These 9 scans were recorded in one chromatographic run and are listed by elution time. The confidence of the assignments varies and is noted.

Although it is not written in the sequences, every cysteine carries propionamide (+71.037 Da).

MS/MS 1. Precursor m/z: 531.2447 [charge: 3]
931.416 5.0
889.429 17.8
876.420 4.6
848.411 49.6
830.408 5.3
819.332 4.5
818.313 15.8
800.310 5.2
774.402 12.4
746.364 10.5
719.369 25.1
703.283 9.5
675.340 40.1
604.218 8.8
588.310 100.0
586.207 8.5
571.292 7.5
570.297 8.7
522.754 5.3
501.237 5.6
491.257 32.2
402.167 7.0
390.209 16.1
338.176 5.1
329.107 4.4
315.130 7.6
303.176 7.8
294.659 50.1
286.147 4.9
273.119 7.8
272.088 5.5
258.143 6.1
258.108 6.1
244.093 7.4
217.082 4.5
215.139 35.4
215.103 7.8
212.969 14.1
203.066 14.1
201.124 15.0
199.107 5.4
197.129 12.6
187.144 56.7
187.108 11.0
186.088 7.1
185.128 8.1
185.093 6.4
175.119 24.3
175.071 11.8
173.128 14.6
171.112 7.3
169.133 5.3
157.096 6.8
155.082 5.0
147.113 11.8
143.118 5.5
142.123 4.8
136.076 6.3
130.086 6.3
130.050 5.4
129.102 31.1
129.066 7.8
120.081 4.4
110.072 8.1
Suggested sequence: DSSGQQ[Deamidated]VDVSPTSQR 0.55; DSSGQ[Deamidated]QVDVSPTSQR 0.45
The peaks do not settle the modification site.
Labelled peaks under the best match: 157.096 int SP-CO, 171.112 int PT-CO, 175.071 a2+, 175.119 y1+, 185.093 int SP, 186.088 int GQ, 187.108 int VS, 199.107 int PT, 203.066 b2+, 215.103 int VD, 258.108 int QQ[Deamidated], 272.088 b3-H2O+, 273.119 int SGQ, 286.147 y2-NH3+, 294.659 y5++, 303.176 y2+, 315.130 int GQQ[Deamidated], 329.107 b4-H2O+, 338.176 y6++, 390.209 y3+, 491.257 y4+, 570.297 y5-H2O+, 571.292 y5-NH3+, 586.207 b6-H2O+, 588.310 y5+, 604.218 b6+, 675.340 y6+, 703.283 b7+, 774.402 y7+, 800.310 b8-H2O+, 818.313 b8+, 889.429 y8+

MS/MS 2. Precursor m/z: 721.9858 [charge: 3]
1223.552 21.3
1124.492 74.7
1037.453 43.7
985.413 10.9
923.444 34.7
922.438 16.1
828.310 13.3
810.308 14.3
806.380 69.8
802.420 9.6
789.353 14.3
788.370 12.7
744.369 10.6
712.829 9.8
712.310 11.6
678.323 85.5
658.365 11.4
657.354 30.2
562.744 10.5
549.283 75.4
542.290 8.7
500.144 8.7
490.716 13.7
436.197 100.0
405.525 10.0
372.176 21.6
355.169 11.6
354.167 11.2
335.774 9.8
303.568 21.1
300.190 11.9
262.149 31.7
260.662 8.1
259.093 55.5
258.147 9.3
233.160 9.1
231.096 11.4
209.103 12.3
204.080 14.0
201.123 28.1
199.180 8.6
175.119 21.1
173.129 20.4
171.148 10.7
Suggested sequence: DEYREKSESGGSEYGTGPGR isolated at M+3 0.35
Labelled peaks: 175.119 y1+, 490.716 y10++, 562.744 b9++, 985.413 b19-NH3++, 1037.453 b8+, 1124.492 b9+

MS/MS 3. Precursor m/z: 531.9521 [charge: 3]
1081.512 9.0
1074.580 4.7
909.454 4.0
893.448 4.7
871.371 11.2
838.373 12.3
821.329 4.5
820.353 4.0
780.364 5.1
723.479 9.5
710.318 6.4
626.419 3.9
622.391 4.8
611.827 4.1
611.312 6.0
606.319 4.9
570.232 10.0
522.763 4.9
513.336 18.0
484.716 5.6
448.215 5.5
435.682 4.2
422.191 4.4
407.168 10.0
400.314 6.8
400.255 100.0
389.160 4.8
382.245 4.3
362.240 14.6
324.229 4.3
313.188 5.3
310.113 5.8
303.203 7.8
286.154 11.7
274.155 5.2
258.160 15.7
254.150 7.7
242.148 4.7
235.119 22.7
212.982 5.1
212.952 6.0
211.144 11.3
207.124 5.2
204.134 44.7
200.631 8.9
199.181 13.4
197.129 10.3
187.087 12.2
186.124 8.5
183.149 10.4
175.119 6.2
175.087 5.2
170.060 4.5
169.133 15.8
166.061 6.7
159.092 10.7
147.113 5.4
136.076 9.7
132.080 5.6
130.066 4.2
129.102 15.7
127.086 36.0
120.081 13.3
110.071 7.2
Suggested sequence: VWPH[Oxidation]GDYPLIPVGK 0.40; VWP[Oxidation]HGDYPLIPVGK 0.05
The peaks do not settle the modification site.
Labelled peaks under the best match: 110.071 immonium H, 129.102 y1-H2O+, 136.076 immonium Y, 147.113 y1+, 159.092 immonium W, 169.133 int PV-CO, 183.149 int PL-CO, 186.124 y2-H2O+, 197.129 int PV, 200.631 y4++, 204.134 y2+, 211.144 int PL, 254.150 int PVG, 258.160 a2+, 286.154 b2+, 303.203 y3+, 324.229 int PLI, 362.240 y7++, 382.245 y4-H2O+, 400.255 y4+, 484.716 b8++, 513.336 y5+, 606.319 y11++, 626.419 y6+, 723.479 y7+, 871.371 b7+, 1081.512 b9+

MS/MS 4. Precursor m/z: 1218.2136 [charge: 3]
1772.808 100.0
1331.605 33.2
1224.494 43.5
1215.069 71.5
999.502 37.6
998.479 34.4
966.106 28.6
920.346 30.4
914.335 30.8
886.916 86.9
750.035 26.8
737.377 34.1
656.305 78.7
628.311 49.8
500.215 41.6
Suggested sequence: CWSSDTYNPVPGVMDGVPSANNYQGGFGTTLM[Oxidation]AK isolated at M+1 0.60
Labelled peaks: 500.215 int PGVMD, 737.377 y7+, 886.916 y17++, 914.335 b7+, 998.479 y10+, 1224.494 b10+, 1772.808 y17+

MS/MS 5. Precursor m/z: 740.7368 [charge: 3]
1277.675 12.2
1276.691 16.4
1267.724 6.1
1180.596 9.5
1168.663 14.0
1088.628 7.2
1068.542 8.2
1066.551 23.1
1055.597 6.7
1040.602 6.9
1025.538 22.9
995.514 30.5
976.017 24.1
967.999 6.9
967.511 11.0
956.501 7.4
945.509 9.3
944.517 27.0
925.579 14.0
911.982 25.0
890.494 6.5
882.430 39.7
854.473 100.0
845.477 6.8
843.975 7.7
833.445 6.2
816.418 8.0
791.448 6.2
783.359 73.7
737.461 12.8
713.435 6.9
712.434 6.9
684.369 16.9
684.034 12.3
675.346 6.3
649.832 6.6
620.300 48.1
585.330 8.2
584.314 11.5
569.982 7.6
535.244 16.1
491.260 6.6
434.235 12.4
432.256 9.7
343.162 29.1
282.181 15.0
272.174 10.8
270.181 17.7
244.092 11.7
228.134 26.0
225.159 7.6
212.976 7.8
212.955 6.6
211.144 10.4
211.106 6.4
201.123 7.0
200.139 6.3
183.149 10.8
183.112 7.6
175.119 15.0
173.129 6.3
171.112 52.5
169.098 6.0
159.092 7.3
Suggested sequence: AVVQDPALKPLALVYGEATSR plus a sodium ion in place of a proton (+21.982 Da), site not determined 0.90
Labelled peaks: 169.098 int PA, 171.112 b2+, 175.119 y1+, 183.149 int PL-CO, 200.139 int VQ-CO, 211.144 int PL, 228.134 int VQ, 270.181 b3+, 282.181 int PAL, 434.235 y4+, 535.244 b5+, 620.300 y6+, 684.034 y19+++, 684.369 y19+++ 13C, 783.359 y7+, 816.418 b8+, 882.430 y8+, 911.982 y17++, 944.517 b9+, 967.511 y18-NH3++, 976.017 y18++, 995.514 y9+, 1025.538 y19++, 1066.551 y10+, 1276.691 y12+

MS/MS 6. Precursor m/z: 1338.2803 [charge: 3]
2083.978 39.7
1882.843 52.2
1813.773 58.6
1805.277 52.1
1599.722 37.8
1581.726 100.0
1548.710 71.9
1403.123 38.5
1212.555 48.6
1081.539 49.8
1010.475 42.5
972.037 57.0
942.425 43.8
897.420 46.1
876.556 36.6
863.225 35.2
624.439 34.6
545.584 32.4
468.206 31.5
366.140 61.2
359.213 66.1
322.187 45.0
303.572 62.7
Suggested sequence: MAAISESNINLCGSHCGVSIGEDGPSQMALEDLAM[Oxidation]FR isolated at M+1 0.50; MAAISESNIN[Deamidated]LCGSHCGVSIGEDGPSQMALEDLAM[Oxidation]FR 0.05; MAAISESN[Deamidated]INLCGSHCGVSIGEDGPSQMALEDLAM[Oxidation]FR 0.05
Deamidation and a 13C precursor both add about 1 Da.
Labelled peaks under the best match: 322.187 y2+, 468.206 int HCGV, 897.420 y7+, 1081.539 y9+, 1212.555 y10+, 1581.726 y14+, 1599.722 b15+, 1813.773 b17-NH3+, 1882.843 y17+

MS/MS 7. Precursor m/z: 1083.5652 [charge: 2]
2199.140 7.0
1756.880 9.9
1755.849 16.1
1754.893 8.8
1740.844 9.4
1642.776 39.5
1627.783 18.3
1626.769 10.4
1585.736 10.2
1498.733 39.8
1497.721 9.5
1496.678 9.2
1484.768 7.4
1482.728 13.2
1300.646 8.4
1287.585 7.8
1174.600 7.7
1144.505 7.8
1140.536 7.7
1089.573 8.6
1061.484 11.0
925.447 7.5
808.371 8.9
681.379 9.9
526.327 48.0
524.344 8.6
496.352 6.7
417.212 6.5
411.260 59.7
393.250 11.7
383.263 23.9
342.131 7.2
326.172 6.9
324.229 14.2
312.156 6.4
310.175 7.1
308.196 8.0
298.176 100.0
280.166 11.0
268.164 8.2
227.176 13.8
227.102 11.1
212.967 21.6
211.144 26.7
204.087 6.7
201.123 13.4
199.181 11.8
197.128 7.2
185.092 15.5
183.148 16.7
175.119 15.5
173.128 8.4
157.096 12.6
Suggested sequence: not identified

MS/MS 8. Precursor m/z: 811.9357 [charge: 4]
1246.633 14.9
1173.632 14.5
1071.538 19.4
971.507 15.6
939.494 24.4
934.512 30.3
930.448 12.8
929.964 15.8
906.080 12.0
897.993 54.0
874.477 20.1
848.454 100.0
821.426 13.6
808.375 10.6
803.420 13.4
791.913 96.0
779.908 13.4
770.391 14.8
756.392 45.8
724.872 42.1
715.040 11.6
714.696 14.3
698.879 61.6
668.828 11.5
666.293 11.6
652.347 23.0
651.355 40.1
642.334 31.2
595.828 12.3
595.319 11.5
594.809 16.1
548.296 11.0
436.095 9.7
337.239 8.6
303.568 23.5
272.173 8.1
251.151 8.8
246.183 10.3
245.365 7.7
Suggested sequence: LPGALMHTLPAAQM[Oxidation]VIADLSTPEERPAALGR isolated at M+2 0.90
Modified residues: oxidation on M14; Bonds covered: 11 of 30
Labelled peaks: 548.296 y10++, 642.334 y12++, 651.355 b13++, 698.879 y13++, 724.872 b14++, 756.392 y14++, 770.391 y22+++, 791.913 y15++, 803.420 b8-H2O+, 821.426 b8+, 848.454 y16++, 897.993 y17++, 934.512 b9+, 971.507 y18++, 1173.632 b12+

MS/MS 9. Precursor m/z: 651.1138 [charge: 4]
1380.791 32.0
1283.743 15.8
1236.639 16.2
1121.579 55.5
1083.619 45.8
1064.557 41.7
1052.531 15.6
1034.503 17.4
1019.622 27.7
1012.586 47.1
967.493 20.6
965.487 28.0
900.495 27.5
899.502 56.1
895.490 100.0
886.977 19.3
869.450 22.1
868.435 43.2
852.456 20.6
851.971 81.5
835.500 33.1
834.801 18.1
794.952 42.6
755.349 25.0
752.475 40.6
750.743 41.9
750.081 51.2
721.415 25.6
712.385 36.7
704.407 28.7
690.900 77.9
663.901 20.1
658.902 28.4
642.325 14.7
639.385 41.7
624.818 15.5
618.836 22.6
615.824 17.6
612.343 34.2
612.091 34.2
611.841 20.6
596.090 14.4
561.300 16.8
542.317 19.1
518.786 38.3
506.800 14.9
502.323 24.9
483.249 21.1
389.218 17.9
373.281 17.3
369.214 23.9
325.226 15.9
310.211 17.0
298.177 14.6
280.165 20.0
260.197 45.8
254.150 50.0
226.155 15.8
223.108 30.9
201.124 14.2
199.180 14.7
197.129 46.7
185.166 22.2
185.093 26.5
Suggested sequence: VGPVLSVSHGMGVPSIAIM[Oxidation]LHELIK isolated at M+1 0.99
Modified residues: oxidation on M19; Bonds covered: 16 of 24
Labelled peaks: 226.155 a3+, 254.150 b3+, 260.197 y2+, 280.165 int PSI-H2O, 298.177 int PSI, 310.211 int PVL, 369.214 int PSIA, 373.281 y3+, 502.323 y4+, 506.800 y8++, 542.317 y9++, 561.300 b12++, 611.841 y23++++, 612.091 y23++++ 13C, 612.343 y23++++ 13C2, 639.385 y5+, 658.902 y12-CH4SO++, 690.900 y12++, 712.385 y20+++, 750.081 y21+++, 752.475 y6+, 835.500 y7-CH4SO+, 899.502 y7+, 1012.586 y8+, 1019.622 y9-CH4SO+, 1064.557 b11+, 1083.619 y9+, 1121.579 b12+, 1283.743 y11+, 1380.791 y12+

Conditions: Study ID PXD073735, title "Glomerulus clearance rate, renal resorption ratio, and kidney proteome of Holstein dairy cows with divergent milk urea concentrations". The sample under study is from Bos taurus. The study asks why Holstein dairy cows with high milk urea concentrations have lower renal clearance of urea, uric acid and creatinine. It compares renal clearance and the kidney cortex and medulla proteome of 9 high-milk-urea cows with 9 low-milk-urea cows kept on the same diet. Conditions of this sample: strain: German Holstein; material: kidney cortex and medulla; medium: total mixed ration, 15% crude protein. Digestion enzyme: trypsin. Spectra were acquired on Q Exactive HF.